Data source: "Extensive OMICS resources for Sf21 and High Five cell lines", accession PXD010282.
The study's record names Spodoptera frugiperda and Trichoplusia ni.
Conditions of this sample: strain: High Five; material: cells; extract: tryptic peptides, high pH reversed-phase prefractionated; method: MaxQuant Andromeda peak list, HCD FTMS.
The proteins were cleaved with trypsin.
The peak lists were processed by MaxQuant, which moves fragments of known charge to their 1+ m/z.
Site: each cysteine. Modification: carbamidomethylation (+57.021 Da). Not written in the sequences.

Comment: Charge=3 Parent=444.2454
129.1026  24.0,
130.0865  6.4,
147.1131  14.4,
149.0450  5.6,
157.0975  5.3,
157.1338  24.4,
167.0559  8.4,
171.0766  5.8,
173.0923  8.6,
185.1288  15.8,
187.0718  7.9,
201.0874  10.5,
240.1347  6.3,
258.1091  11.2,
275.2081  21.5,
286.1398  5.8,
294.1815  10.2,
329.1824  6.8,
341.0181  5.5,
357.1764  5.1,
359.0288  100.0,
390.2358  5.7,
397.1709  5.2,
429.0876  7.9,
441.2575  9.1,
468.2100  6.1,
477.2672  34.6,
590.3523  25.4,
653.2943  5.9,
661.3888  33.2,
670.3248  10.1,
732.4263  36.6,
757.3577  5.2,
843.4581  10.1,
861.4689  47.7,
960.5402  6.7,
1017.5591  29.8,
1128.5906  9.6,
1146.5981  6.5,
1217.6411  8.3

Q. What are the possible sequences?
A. LAEGVEAAISDKK (prob. 0.99)

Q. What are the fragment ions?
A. y1 at 147.1131, y2 at 275.2081, y3 at 390.2358, y4 at 477.2672, y5 at 590.3523, y6 at 661.3888, y7 at 732.4263, y8 at 861.4689, y9 at 960.5402, y10 at 1017.5591, y11 at 1146.5981, y12 at 1217.6411, b2 at 185.1288, y1-H2O at 129.1026, y1-NH3 at 130.0865, y8-H2O at 843.4581, y11-H2O at 1128.5906, a2 at 157.1338, internal GV at 157.0975, internal AE-CO at 173.0923, internal EG at 187.0718, internal AE at 201.0874, internal AEG at 258.1091, internal EGV at 286.1398, internal AEGV at 357.1764

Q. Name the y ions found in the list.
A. y1, y2, y3, y4, y5, y6, y7, y8, y9, y10, y11 and y12.

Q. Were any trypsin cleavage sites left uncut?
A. 1 found, after K12.

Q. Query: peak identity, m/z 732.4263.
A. m/z 732.4263 is identified as y7, representing the last 7 residues (AAISDKK), charge 1+.

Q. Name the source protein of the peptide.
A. FACT complex subunit (LOC113504542, A0A7E5WQQ8, Trichoplusia ni), residues 221 to 233.